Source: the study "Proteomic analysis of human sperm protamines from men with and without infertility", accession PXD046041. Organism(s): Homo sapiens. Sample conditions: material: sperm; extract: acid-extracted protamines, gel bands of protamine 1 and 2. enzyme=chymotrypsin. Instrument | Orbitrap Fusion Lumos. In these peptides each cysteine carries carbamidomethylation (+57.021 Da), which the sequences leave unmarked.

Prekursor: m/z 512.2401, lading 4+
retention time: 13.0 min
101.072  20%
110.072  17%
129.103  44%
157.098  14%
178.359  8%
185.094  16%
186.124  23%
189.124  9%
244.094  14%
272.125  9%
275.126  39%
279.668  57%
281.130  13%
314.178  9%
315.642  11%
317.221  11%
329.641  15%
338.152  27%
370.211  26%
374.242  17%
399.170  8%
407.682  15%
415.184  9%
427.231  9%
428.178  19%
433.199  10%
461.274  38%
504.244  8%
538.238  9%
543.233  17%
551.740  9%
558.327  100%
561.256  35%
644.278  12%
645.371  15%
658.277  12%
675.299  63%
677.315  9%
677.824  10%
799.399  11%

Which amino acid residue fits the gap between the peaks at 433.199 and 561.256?
gap=128.057; residue=glutamine (Q); residue mass=128.059

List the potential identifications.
{"HHGTQNPSQDQGNSPSGKGL": "99%"}

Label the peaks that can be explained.
189.124 y2; 317.221 y3; 374.242 y4; 461.274 y5; 558.327 y6; 279.668 y6++; 275.126 b2; 433.199 b4; 561.256 b5; 281.130 b5++; 675.299 b6; 338.152 b6++; 551.740 b10++; 644.278 b12++; 314.178 y7-H2O++; 799.399 y9-NH3; 677.824 y14-NH3++; 415.184 b4-H2O; 272.125 b5-H2O++; 658.277 b6-NH3; 329.641 b6-NH3++; 157.098 internal-PS-CO; 185.094 internal-PS; 186.124 internal-GK; 244.094 internal-QD; 370.211 internal-PSGK; 427.231 internal-PSGKG; 428.178 internal-PSQD; 101.072 imm Q; 110.072 imm H

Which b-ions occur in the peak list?
b2, b4, b5, b6, b10 and b12.